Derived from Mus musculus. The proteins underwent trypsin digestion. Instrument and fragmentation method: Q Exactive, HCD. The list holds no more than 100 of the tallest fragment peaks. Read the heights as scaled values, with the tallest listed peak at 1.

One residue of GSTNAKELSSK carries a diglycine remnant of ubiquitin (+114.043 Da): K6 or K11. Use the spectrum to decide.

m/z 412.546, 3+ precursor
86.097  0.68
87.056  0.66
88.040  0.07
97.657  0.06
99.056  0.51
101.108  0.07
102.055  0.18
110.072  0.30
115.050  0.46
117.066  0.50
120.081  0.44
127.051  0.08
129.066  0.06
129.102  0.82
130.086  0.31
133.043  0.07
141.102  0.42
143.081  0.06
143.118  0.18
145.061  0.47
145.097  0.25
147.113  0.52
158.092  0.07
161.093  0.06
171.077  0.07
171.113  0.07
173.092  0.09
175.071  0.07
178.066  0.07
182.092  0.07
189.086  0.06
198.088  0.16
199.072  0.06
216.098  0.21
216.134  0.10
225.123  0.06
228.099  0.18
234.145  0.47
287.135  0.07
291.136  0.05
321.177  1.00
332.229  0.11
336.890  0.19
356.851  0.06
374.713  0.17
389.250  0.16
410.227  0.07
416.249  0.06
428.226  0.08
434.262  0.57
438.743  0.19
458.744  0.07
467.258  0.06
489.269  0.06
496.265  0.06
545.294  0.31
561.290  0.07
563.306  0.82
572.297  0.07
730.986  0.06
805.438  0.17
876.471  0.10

Evidence: y3 at 321.177, y4 at 434.262 and y5 at 563.306. Fits K6. Does not fit K11. The modified site is K6, giving GSTNAK(gg)ELSSK.

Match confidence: secure
Fragment ions: {"86.097": "L/I immonium", "87.056": "N immonium", "101.108": "K immonium", "102.055": "E immonium", "117.066": "a2", "127.051": "b2-H2O", "129.102": "y1-H2O", "130.086": "y1-NH3", "145.061": "b2", "147.113": "y1", "161.093": "y3²⁺", "171.077": "internal-ST-H2O", "175.071": "internal-SS", "189.086": "internal-ST", "198.088": "internal-TN-H2O", "216.098": "internal-TN", "216.134": "y2-H2O", "228.099": "b3-H2O", "234.145": "y2", "287.135": "internal-TNA", "321.177": "y3", "416.249": "y4-H2O", "428.226": "internal-NAK(gg)", "434.262": "y4", "438.743": "y7²⁺", "545.294": "y5-H2O", "563.306": "y5", "805.438": "y6", "876.471": "y7"}